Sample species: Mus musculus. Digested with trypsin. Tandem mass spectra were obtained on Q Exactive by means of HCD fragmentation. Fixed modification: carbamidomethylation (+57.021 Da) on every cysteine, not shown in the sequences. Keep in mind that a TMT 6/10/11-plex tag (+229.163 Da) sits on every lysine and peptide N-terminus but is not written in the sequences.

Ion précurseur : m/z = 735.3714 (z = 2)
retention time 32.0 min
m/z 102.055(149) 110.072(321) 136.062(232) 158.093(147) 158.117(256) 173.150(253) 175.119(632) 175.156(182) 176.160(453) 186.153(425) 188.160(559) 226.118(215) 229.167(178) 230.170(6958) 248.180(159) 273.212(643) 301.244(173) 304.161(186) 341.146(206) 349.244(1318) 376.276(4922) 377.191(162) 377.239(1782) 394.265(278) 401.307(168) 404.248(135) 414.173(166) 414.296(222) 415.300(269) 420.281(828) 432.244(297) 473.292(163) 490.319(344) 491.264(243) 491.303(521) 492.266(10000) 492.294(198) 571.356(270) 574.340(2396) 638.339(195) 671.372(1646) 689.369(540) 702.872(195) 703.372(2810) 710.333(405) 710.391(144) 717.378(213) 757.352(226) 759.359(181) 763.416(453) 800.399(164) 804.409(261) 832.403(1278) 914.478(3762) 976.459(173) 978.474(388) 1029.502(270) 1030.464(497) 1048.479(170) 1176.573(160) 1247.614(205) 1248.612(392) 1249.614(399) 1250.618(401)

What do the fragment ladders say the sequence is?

With a charge of 2+, the precursor at m/z 735.3714 amounts to 1468.728 Da as a neutral molecule.

The y series is read from the C-terminus and starts from water plus a proton (19.018):
y1 376.276: +357.258 = K(+229.16)
y2 491.303: +115.027 = D
y3 638.339: +147.036 = M(+15.99)
y 978.474: +340.135 = residues left unassigned
MH+ exceeds the last y ion by 491.26, corresponding to a gap that may be D + F, or M + M, after taking off the terminal +229.16 (this step gives no order)

b series, read from the N-terminus, beginning at a proton (1.007):
b1 377.239: +376.232 = F with the terminal +229.16
b2 492.266: +115.027 = D
b4 717.378: +225.112 = a gap that may be P + Q (this step gives no order)
b5 832.403: +115.025 = D
Difference between MH+ less water and the last b ion: 619.32 = residues left unassigned

Sequence with mass gaps: FD<gap 225.112>DM[+15.9949]DK.

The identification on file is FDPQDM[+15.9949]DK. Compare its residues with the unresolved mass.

225.112 Da is PQ, whose residues add up to 225.111.
The whole peptide comes to 1468.727 Da, against 1468.728 measured.

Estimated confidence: very strong, 99%
Peak assignments: 376.276 -> y1 | 491.303 -> y2 | 638.339 -> y3 | 377.191 -> y4++ | 978.474 -> y6 | 377.239 -> b1 | 492.266 -> b2 | 717.378 -> b4 | 832.403 -> b5 | 473.292 -> y2-H2O | 574.340 -> y3-CH4SO | 689.369 -> y4-CH4SO | 914.478 -> y6-CH4SO | 1029.502 -> y7-CH4SO | 1030.464 -> b7-CH4SO | 349.244 -> a1 | 804.409 -> a5 | 703.372 -> prec-CH4SO++ | 341.146 -> int. DPQ | 230.170 -> whole tag